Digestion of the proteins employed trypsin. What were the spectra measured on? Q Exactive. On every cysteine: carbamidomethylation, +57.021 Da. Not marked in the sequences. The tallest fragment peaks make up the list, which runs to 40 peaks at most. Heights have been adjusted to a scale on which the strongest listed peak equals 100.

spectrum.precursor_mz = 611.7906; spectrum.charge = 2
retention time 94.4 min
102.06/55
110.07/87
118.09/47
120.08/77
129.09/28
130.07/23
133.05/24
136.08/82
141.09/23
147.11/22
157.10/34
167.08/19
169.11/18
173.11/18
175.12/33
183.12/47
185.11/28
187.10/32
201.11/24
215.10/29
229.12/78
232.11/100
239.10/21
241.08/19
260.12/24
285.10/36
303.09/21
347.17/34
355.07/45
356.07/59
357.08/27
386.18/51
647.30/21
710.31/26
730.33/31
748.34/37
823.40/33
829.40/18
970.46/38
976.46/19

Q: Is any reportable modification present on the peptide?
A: No.

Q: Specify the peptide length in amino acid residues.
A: The peptide is 10 residues long.

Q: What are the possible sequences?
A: {"TFHFNTVEEV": 0.99}

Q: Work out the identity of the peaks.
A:
102.06,imm(E)
110.07,imm(H)
118.09,y1
120.08,imm(F)
229.12,y2-H2O
386.18,b3
647.30,b5
730.33,b6-H2O
748.34,b6
829.40,b7-H2O
976.46,b8

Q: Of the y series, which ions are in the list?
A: y1.

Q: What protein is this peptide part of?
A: Leukocyte elastase inhibitor (SERPINB1, P30740), residues 57 to 66.

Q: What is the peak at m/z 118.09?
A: The signal at m/z 118.09 corresponds to y1, namely the last residue (V), charge 1+.